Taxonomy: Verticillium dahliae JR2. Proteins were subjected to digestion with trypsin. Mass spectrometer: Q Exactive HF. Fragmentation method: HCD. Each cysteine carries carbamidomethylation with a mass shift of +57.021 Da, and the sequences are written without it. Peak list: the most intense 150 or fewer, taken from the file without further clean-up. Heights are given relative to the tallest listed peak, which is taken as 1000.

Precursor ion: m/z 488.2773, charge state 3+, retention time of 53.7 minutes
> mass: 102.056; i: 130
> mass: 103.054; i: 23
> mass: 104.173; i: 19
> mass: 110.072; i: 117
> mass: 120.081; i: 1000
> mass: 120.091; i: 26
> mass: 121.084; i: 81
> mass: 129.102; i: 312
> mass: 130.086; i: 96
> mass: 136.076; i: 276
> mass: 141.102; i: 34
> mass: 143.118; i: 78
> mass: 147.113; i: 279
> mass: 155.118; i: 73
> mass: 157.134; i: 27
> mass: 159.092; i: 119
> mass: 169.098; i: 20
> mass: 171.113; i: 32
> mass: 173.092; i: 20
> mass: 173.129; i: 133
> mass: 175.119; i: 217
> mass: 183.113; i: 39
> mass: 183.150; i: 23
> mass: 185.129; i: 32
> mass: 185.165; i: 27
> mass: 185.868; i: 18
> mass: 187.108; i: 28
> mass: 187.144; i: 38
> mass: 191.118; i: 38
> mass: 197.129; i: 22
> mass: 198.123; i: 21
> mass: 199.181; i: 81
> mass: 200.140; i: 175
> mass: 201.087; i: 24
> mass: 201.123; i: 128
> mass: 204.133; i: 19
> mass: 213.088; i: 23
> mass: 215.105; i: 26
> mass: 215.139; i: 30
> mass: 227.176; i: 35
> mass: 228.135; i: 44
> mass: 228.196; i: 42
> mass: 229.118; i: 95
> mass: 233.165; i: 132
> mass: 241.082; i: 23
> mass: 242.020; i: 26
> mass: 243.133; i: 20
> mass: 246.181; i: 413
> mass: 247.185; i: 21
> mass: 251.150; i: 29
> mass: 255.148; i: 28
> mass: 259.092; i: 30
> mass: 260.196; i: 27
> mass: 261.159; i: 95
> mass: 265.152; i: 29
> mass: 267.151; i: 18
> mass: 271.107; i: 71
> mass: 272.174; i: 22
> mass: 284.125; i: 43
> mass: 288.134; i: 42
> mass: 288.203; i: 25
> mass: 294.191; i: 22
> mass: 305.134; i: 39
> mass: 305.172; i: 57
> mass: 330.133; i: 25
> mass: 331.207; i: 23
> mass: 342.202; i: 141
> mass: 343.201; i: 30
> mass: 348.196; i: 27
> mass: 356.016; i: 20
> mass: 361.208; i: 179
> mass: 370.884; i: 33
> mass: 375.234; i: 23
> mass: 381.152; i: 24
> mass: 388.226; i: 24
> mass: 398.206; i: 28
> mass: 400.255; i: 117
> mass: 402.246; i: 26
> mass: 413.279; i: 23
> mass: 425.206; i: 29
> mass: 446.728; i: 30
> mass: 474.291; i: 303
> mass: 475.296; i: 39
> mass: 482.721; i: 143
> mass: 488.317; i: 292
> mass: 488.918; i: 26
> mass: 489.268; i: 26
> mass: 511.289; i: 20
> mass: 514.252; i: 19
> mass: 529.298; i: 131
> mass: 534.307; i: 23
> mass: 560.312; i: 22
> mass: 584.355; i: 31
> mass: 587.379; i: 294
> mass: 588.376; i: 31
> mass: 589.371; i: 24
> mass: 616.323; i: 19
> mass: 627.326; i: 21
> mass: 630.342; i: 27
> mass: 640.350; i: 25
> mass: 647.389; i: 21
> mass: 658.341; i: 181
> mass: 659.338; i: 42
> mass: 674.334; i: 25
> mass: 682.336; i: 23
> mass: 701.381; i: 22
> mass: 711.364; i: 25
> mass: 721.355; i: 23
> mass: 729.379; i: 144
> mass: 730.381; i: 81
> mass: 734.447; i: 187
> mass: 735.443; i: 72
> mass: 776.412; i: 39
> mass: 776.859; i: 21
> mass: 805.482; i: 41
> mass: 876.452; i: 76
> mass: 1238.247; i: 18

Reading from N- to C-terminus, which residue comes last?
Lysine, K.

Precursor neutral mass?
1461.810 Da = 3 × (m/z − 1.00728).

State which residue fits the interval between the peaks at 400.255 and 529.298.
Subtraction gives 129.043, which matches the residue mass of glutamate (E) (129.043).

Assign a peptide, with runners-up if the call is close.
KSAIEEAFLLDVK, near certain

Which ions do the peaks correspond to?
120.081 imm(F); 246.181 y2; 129.102 y1-H2O; 474.291 y4; 587.379 y5; 147.113 y1; 734.447 y6; 658.341 b6; 361.208 y3; 729.379 b7; 342.202 internal LLD; 233.165 internal FL-CO; 529.298 b5; 102.056 imm(E); 201.123 internal LD-CO; 400.255 b4; 130.086 y1-NH3; 261.159 internal FL; 229.118 internal LD; 121.084 imm(F) 13C; 199.181 internal LL-CO; 730.381 b7 13C; 876.452 b8; 805.482 y7; 475.296 y4 13C; 227.176 internal LL; 185.129 internal AI; 259.092 internal EE; 215.139 internal IE-CO; 343.201 y3-H2O; 265.152 b5(2+); 187.108 internal DV-CO; 157.134 internal AI-CO; 630.342 a6; 489.268 internal FLLD; 215.105 internal DV; 711.364 b7-H2O; 201.087 internal EA; 241.082 internal EE-H2O; 294.191 y5(2+); 701.381 a7; 247.185 y2 13C; 198.123 b2-H2O; 511.289 b5-H2O; 243.133 internal IE; 173.092 internal EA-CO